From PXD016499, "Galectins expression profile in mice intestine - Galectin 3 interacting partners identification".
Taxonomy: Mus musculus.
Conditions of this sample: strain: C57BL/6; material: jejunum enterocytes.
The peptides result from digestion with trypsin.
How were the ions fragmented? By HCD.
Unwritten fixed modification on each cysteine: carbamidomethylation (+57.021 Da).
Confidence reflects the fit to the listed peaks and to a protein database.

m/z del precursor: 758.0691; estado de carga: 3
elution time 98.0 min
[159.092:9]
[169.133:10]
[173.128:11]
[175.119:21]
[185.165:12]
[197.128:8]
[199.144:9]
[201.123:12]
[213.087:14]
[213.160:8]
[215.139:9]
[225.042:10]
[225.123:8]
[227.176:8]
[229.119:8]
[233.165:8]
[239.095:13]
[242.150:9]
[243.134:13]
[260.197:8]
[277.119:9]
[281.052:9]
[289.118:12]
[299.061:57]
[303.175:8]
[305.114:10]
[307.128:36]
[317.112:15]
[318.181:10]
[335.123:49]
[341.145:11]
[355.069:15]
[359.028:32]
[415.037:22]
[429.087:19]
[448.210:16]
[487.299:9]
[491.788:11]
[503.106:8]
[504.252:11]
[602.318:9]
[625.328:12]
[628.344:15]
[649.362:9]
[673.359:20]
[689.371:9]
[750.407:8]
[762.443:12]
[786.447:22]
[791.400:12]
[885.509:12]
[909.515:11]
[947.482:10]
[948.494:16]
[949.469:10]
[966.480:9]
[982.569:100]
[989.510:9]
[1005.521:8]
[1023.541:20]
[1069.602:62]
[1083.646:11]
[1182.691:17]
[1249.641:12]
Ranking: {"[+42.0106]-IAGQLKDPGTPDQFLQNFLK": "very weak"}
Explained peaks: {"a2": 199.14, "y2": 260.20, "y10^2": 625.33, "y5": 649.36, "b7-H2O": 750.41, "y6": 762.44, "y7": 909.52, "b10-H2O": 1005.52, "b10": 1023.54, "y10": 1249.64}